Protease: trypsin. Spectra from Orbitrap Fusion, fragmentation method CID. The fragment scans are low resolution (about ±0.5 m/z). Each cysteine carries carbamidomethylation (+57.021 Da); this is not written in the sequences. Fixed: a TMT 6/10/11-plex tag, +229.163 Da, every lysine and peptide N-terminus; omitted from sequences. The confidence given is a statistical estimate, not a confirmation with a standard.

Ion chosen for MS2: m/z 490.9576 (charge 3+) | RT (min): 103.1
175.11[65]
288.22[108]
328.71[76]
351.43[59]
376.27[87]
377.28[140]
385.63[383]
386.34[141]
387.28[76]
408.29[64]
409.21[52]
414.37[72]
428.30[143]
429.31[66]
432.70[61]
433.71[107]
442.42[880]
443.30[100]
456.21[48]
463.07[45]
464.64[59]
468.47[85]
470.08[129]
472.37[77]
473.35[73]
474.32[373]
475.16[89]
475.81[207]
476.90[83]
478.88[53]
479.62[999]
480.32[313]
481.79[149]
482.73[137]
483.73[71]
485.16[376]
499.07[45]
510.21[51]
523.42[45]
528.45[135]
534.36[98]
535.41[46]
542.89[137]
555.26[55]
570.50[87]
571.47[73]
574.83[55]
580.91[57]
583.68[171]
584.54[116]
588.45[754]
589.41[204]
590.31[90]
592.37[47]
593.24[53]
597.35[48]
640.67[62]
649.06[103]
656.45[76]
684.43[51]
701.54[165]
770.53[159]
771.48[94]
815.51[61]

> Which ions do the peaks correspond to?
  442.42 b6++
  588.45 y5+
  385.63 b5++
  485.16 parent-H2O+++
  474.32 y4+
  589.41 y5+ M+1
  701.54 y6+
  770.53 b5+
  542.89 b8++
  528.45 b3+
  288.22 y2+
  649.06 b10++
  771.48 b5+ M+1
  475.16 y4+ M+1
  472.37 y8++
  656.45 b4+
  414.37 b2+
  175.11 y1+
  408.29 y7++
  815.51 y7+
  351.43 y6++
  592.37 b9++

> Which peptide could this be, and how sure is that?
AINQNLNSVLR (very high)

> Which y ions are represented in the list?
y1, y2, y4, y5, y6, y7 and y8.

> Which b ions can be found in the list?
b2, b3, b4, b5, b6, b8, b9 and b10.

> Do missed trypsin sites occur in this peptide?
No missed sites.